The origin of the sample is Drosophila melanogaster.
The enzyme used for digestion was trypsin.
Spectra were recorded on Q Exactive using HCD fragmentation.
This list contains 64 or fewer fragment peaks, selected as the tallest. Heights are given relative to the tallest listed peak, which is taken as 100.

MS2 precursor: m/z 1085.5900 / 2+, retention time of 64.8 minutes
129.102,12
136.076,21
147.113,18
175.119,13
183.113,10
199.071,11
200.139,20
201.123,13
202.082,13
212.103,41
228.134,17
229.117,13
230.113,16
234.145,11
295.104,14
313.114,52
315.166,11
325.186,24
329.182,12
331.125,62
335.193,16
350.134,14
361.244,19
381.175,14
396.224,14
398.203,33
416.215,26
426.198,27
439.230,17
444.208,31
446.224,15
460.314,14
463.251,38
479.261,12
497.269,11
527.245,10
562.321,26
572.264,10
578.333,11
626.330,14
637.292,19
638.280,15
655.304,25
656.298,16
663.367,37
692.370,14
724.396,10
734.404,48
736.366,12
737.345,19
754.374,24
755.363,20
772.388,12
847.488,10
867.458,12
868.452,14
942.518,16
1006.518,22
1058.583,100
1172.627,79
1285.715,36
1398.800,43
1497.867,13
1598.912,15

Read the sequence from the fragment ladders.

Converting the precursor at m/z 1085.5900 (2+) to neutral mass gives 2169.165 Da.

The y series is read from the C-terminus and starts from water plus a proton (19.018):
y1 147.113: +128.095 = K
y2 234.145: +87.032 = S
y3 335.193: +101.048 = T
y4 463.251: +128.058 = Q
y5 562.321: +99.070 = V
y6 663.367: +101.046 = T
y7 734.404: +71.037 = A
y8 847.488: +113.084 = L/I
y10 1058.583: +211.095 = a gap, perhaps N + P
y11 1172.627: +114.044 = N
y12 1285.715: +113.088 = L/I
y13 1398.800: +113.085 = L/I
y14 1497.867: +99.067 = V
y15 1598.912: +101.045 = T
Gap between the last y ion and the whole peptide (MH+): 571.26 = an unresolved gap

From the N-terminus, the b series, with one proton (1.007) as its origin:
b 331.125: +330.118 = an unresolved gap
b 444.208: +113.083 = L/I
b 572.264: +128.056 = Q
b 772.388: +200.124 = a gap, perhaps L/I + S, or T + V

These singly charged ions give only part of the sequence: [gap 330.118]LQTVLLN[gap 211.095]LATVQTSK. L = Leu or Ile.

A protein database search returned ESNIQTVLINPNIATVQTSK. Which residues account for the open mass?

330.118: ESN, 330.118 by calculation
211.095: PN, 211.096 by calculation
The whole peptide comes to 2169.164 Da, against 2169.165 measured.

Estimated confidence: 0.99
Assigned peaks:
y_1	147.113
y_2	234.145
y_3	335.193
y_4	463.251
y_5	562.321
y_6	663.367
y_7	734.404
y_8	847.488
y_10	1058.583
y_11	1172.627
y_12	1285.715
y_13	1398.800
y_14	1497.867
y_15	1598.912
b_3	331.125
b_4	444.208
b_5	572.264
b_7	772.388
y_1-H2O	129.102
y_4-NH3	446.224
b_2-H2O	199.071
b_3-H2O	313.114
b_4-H2O	426.198
b_6-H2O	655.304
b_7-H2O	754.374
b_7-NH3	755.363
b_8-H2O	867.458
a_4	416.215
int. TV-H2O	183.113
int. NI-CO	200.139
int. TV	201.123
int. SN	202.082
int. NP	212.103
int. NI	228.134
int. QT	230.113
int. SNI	315.166
int. INP	325.186
int. QTV	329.182
int. PNIA	396.224
int. INPN	439.230
int. PNIAT	497.269